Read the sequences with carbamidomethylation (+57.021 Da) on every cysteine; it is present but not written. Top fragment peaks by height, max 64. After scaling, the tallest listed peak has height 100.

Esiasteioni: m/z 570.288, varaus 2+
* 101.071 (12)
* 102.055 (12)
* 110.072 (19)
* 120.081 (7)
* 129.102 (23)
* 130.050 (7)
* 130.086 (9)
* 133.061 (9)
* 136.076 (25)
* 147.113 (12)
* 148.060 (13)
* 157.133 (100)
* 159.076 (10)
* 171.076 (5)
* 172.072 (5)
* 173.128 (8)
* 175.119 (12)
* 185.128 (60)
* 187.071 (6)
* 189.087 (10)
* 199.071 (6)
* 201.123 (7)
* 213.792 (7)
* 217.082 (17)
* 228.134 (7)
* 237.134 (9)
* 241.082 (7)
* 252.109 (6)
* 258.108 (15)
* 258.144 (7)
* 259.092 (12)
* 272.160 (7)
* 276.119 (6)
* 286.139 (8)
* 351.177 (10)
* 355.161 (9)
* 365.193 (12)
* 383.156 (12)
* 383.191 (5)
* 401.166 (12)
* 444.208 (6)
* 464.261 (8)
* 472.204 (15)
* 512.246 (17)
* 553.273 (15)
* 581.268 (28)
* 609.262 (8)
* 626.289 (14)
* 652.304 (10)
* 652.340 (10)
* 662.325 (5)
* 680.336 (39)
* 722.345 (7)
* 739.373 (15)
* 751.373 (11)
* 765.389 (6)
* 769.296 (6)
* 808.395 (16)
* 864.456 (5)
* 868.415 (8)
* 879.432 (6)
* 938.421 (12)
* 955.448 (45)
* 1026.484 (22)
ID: LASELNHVQE
ID confidence: almost certain
Next best: none found
Formula: C48H78N14O18
Monoisotopic mass: 1138.5619 Da
Intensity explained: 60%
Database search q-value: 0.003
Termini: one end was not made by the enzyme
Peaks accounted for: 157.133 = a2, 185.128 = b2, 955.448 = y8, 1026.484 = y9, 110.072 = imm H, 217.082 = SE internal, 512.246 = y4, 258.108 = y2-H2O, 739.373 = y6, 626.289 = y5, 148.060 = y1, 365.193 = LNH internal, 259.092 = y2-NH3, 101.071 = imm Q, 102.055 = imm E, 938.421 = y8-NH3, 351.177 = NHV internal, 189.087 = SE-CO internal, 159.076 = AS internal, 237.134 = HV internal, 868.415 = y7, 464.261 = LNHV internal, 609.262 = y5-NH3, 272.160 = b3, 722.345 = y6-NH3, 130.050 = y1-H2O, 228.134 = LN internal, 252.109 = NH internal, 276.119 = y2, 444.208 = SELN internal, 199.071 = SE-H2O internal, 765.389 = b7, 864.456 = b8

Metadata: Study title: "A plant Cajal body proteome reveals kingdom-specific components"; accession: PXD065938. Species of origin: Nicotiana benthamiana. Experimental condition: material: leaf; extract: streptavidin-enriched biotinylated proteins; treatment: biotin labelling; method: Q Exactive HF, top7; pooled peak list. For digestion, trypsin was used. These are deconvoluted peaks, so an ion of higher charge, the precursor included, can appear at its 1+ m/z.